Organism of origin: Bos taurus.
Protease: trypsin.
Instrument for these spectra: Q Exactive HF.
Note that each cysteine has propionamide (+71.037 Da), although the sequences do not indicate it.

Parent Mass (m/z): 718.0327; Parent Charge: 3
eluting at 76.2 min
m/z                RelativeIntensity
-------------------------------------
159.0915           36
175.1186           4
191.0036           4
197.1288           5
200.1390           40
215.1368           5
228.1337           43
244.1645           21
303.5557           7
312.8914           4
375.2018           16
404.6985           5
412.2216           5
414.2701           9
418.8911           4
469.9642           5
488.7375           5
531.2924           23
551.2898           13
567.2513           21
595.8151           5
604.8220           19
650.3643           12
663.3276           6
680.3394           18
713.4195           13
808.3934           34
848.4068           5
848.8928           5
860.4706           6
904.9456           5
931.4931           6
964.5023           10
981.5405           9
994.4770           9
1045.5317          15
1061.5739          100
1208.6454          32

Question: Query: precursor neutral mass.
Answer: 2151.076 Da, the result of (m/z minus 1.00728) times 3.

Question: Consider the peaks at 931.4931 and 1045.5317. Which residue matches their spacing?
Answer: Subtraction gives 114.0386, which matches the residue mass of asparagine (N) (114.0429).

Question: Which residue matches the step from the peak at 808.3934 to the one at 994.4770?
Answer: Measured gap 186.0836 versus residue mass 186.0793: a match to tryptophan (W).

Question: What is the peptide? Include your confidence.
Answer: HTDNVIQWLNAM(ox)GEIGLPK (99%)

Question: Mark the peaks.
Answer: 159.0915 imm W | 244.1645 y2 | 404.6985 b7^2 | 414.2701 y4 | 488.7375 b8-H2O^2 | 567.2513 b5 | 680.3394 b6 | 713.4195 y7 | 808.3934 b7 | 931.4931 y9 | 981.5405 y10-CH4SO | 994.4770 b8 | 1045.5317 y10
Another precursor seems to contribute: NIFPSNLVSAAFR (2+, m/z 718.39): 175.1186 y1 | 228.1337 b2 | 375.2018 b3 | 551.2898 y5 | 650.3643 y6 | 1061.5739 y10 | 1208.6454 y11